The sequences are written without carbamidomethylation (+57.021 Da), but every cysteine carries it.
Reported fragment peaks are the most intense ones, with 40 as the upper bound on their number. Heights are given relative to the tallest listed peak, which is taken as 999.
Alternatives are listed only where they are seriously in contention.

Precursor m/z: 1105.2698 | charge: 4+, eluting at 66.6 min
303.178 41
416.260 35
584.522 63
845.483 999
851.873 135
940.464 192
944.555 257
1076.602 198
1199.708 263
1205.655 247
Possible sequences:
1. QLQYALAHWDAYNLEEYGNFNPSGGDCVNFVSQTLIQR [tentative, 60%]
Peaks accounted for:
  845.483 y_7+
  944.555 y_8+
  1205.655 y_10+
  303.178 y_2+
  416.260 y_3+

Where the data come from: Derived from Clavibacter nebraskensis NCPPB 2581. Recorded for this sample: material: bacterial secretome; strain: DOAB232 (weakly aggressive); medium: tomato xylem sap (non-host). The proteins had been digested by trypsin. Recorded on Q Exactive.